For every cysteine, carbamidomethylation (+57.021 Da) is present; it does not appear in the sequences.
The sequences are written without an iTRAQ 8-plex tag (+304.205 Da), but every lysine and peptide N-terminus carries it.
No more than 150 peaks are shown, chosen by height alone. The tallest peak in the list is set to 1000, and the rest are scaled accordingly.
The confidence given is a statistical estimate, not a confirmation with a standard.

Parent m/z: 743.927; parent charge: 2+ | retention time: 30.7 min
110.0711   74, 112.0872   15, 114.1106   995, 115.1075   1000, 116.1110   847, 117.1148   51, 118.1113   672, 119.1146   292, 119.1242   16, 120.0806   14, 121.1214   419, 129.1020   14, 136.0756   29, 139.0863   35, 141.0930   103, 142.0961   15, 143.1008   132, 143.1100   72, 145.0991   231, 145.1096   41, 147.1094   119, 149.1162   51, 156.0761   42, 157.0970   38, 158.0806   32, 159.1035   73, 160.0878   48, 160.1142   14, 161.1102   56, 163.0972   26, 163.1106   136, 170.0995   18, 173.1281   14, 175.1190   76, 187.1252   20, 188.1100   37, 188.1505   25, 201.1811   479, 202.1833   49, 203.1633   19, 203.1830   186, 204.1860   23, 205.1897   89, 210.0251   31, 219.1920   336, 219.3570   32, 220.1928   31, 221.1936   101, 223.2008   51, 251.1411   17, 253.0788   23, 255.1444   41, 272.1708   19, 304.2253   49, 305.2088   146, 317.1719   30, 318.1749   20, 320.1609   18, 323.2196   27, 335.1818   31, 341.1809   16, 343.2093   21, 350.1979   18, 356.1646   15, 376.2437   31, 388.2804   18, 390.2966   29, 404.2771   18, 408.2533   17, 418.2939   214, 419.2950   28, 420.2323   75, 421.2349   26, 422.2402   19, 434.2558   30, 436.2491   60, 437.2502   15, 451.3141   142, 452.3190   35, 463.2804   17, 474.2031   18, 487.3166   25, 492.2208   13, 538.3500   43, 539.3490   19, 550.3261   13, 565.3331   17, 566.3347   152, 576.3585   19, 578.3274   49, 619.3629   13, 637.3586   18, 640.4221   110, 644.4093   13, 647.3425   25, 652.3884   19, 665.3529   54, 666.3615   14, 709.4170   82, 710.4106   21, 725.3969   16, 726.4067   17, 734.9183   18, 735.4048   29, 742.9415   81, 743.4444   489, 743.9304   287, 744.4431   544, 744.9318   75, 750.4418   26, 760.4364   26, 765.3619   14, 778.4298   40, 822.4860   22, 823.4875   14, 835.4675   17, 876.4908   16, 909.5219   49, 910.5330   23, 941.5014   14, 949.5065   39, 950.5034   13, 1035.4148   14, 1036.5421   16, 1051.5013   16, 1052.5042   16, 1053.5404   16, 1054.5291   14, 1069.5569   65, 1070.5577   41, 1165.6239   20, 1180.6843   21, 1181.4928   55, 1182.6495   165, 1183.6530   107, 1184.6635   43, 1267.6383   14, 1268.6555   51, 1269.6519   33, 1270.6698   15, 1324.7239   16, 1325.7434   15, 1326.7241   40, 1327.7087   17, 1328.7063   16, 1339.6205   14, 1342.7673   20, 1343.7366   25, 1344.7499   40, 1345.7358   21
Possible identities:
  LCSIGNSK: 0.99
Calculated monoisotopic mass: 1485.8435 Da
Cleavages seen: 7 of 7
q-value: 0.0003
Assigned peaks:
| m/z | ion |
|---|---|
| 114.1106 | tag reporter |
| 115.1075 | tag reporter |
| 116.1110 | tag reporter |
| 117.1148 | tag reporter |
| 118.1113 | tag reporter |
| 119.1146 | tag reporter |
| 121.1214 | tag reporter |
| 305.2088 | intact tag |
| 390.2966 | a1 |
| 418.2939 | b1 |
| 419.2950 | b1 iso1 |
| 451.3141 | y1 |
| 452.3190 | y1 iso1 |
| 538.3500 | y2 |
| 539.3490 | y2 iso1 |
| 550.3261 | a2 |
| 578.3274 | b2 |
| 637.3586 | a3 |
| 647.3425 | b3-H2O |
| 652.3884 | y3 |
| 665.3529 | b3 |
| 666.3615 | b3 iso1 |
| 709.4170 | y4 |
| 734.9183 | p-H2O 2+ |
| 735.4048 | p-NH3 2+ |
| 743.9304 | p 2+ |
| 750.4418 | a4 |
| 760.4364 | b4-H2O |
| 778.4298 | b4 |
| 822.4860 | y5 |
| 823.4875 | y5 iso1 |
| 835.4675 | b5 |
| 909.5219 | y6 |
| 910.5330 | y6 iso1 |
| 949.5065 | b6 |
| 950.5034 | b6 iso1 |
| 1036.5421 | b7 |
| 1069.5569 | y7 |
| 1070.5577 | y7 iso1 |

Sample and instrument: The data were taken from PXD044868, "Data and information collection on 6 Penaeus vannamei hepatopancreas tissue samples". organism=Penaeus vannamei. Sample conditions: material: hepatopancreas; treatment: white spot syndrome virus infection; time: 12 h post infection. The enzyme used for digestion was trypsin. The spectra were recorded on Q Exactive HF.